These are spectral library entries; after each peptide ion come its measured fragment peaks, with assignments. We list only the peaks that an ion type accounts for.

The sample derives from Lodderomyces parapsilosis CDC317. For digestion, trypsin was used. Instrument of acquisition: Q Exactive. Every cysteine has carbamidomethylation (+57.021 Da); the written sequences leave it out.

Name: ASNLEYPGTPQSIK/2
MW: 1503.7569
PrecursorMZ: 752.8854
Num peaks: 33
129.102 83 y(1)-18
136.076 70 Imm-Y
147.113 40 y(1)
200.140 94 int(NL-28)
202.082 42 int(SN)
226.118 28 int(PQ)
228.134 84 int(NL)
243.134 50 int(LE)
255.109 52 b(3)-18
273.119 178 b(3)
293.113 43 int(EY)
315.167 28 int(SNL)
347.229 32 y(3)
357.177 60 int(NLE)
358.207 85 a(4)
386.204 89 b(4)
414.234 36 y(8)^2
497.237 26 b(5)-18
498.220 56 b(5)-17
515.245 76 b(5)
572.339 202 y(5)
661.286 31 b(6)-17
678.310 41 b(6)
730.408 68 y(7)
743.880 49 precursor-18^2
744.365 92 precursor-17^2
809.449 55 y(8)-18
827.462 999 y(8)
972.514 50 y(9)-18
990.523 371 y(9)
1101.554 64 y(10)-18
1119.565 196 y(10)
1232.654 35 y(11)
Confidence: 99%

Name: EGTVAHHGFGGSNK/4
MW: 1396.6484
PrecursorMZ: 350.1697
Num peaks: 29
120.081 999 Imm-F
129.102 735 y(1)-18
147.113 136 y(1)
169.061 219 b(2)-18
209.104 328 int(AH)
244.129 247 y(2)-17
261.156 179 y(2)
270.108 110 b(3)-18
275.126 138 int(HH)
346.163 261 int(AHH)
348.188 393 y(3)
357.669 557 b(7)-18^2
369.176 153 b(4)-18
370.853 120 y(11)^3
386.181 487 b(8)-18^2
402.193 232 y(8)^2
405.210 356 y(4)
462.231 896 y(5)
470.722 342 y(9)^2
488.226 286 b(10)-18^2
497.235 104 b(10)^2
506.242 280 y(10)^2
516.737 295 b(11)-18^2
555.775 176 y(11)^2
577.275 144 b(6)-18
666.322 372 y(7)
771.354 248 b(8)-18
785.362 162 y(8)-18
803.378 326 y(8)
Confidence: 99%

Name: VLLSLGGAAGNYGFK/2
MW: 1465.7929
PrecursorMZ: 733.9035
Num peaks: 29
120.081 91 Imm-F
129.102 154 y(1)-18
136.076 140 Imm-Y
147.113 35 y(1)
173.128 65 int(LS-28)
183.112 36 int(LS-18)
185.165 332 a(2)
199.180 35 int(LL-28)
201.123 140 int(LS)
213.159 548 b(2)
227.175 36 int(LL)
258.145 43 int(SLG)
296.196 95 int(LLS-18)
314.207 67 int(LLS)
326.243 108 b(3)
351.202 82 y(3)
395.264 210 b(4)-18
413.275 124 b(4)
514.264 87 y(4)
628.310 64 y(5)
685.328 220 y(6)
756.365 156 y(7)
827.402 79 y(8)
884.426 252 y(9)
924.417 46 y(10)-17
941.446 999 y(10)
1054.529 276 y(11)
1141.562 482 y(12)
1254.643 210 y(13)
Confidence: 99%

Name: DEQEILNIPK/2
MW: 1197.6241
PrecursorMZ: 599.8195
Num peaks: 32
129.102 253 y(1)-18
130.086 37 y(1)-17
147.113 99 y(1)
200.139 38 int(LN-28)
217.082 504 a(2)
226.155 111 y(2)-18
228.134 121 int(LN)
230.114 35 int(EQ-28)
240.098 87 int(EQ-18)
244.165 999 y(2)
245.077 383 b(2)
258.108 170 int(EQ)
341.218 159 int(ILN)
355.125 56 b(3)-18
357.249 143 y(3)
371.192 55 int(QEI)
373.135 198 b(3)
454.266 36 y(4)-17
454.302 43 int(ILNI)
468.779 348 y(8)-18^2
470.261 121 int(EILN)
471.293 243 y(4)
484.168 40 b(4)-18
502.178 277 b(4)
584.377 480 y(5)
615.262 72 b(5)
697.460 392 y(6)
728.345 41 b(6)
826.503 399 y(7)
937.537 136 y(8)-17
954.561 217 y(8)
955.472 48 b(8)
Confidence: 99%

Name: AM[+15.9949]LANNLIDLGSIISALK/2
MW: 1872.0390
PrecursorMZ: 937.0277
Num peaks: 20
147.113 87 y(1)
219.080 548 b(2)
268.167 65 b(3)-64
332.163 523 b(3)
342.177 113 int(NNL)
403.202 200 b(4)
418.266 254 y(4)
531.350 220 y(5)
614.260 218 b(6)-17
644.439 92 y(6)
727.345 231 b(7)-17
744.369 141 b(7)
788.486 338 y(8)
901.568 326 y(9)
1016.597 780 y(10)
1129.682 999 y(11)
1242.759 470 y(12)
1356.809 286 y(13)
1470.846 402 y(14)
1541.881 286 y(15)
Confidence: 99%

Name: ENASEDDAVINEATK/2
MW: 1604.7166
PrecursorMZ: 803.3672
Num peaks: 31
129.102 132 y(1)-18
147.113 97 y(1)
199.071 262 int(SE-18)
216.098 91 a(2)
217.082 106 int(SE)
226.082 581 b(2)-18
227.066 68 b(2)-17
244.093 502 b(2)
248.160 208 y(2)
297.120 392 b(3)-18
302.098 74 int(DDA)
315.130 298 b(3)
319.198 249 y(3)
357.177 90 int(INE)
384.151 165 b(4)-18
402.163 100 b(4)
448.240 179 y(4)
513.193 94 b(5)-18
562.283 790 y(5)
675.367 999 y(6)
743.248 112 b(7)-18
774.435 511 y(7)
814.281 132 b(8)-18
845.472 445 y(8)
960.498 420 y(9)
1075.526 840 y(10)
1186.560 106 y(11)-18
1204.569 516 y(11)
1273.589 68 y(12)-18
1291.600 742 y(12)
1362.634 314 y(13)
Confidence: 99%